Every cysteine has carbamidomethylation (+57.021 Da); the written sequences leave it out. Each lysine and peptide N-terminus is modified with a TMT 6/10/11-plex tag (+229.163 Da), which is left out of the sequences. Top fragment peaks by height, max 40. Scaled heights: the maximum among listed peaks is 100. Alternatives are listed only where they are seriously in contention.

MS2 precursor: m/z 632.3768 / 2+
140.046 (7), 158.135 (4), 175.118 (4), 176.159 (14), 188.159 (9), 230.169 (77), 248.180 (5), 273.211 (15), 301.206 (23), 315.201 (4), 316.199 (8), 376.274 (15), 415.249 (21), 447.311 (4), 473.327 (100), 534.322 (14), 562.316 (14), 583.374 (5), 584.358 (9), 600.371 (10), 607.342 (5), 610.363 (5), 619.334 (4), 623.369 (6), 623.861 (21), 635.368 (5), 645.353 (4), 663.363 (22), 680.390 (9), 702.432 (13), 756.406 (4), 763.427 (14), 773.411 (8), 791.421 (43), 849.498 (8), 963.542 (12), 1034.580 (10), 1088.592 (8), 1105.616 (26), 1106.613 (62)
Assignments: 376.274 y1, 473.327 y2, 702.432 y4, 849.498 y5, 963.542 y6, 301.206 b1, 415.249 b2, 562.316 b3, 663.363 b4, 791.421 b5, 583.374 y3-H2O, 584.358 y3-NH3, 645.353 b4-H2O, 773.411 b5-H2O, 273.211 a1, 534.322 a3, 635.368 a4, 763.427 a5, 623.369 precursor-H2O++, 623.861 precursor-NH3++, 230.169 cleaved tag
Matches:
#1 ANFTQPK 99%
Mods: only the fixed ones
Chemical formula: C52[13C]8H96N12[15N]2O15
Error: +0.1 ppm
Bonds covered: 6 of 6
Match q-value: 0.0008

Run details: The sample comes from Nematostella vectensis. Conditions of this sample: material: decellularized mesoglea (extracellular matrix). Cleavage enzyme: trypsin. Instrument = Q Exactive.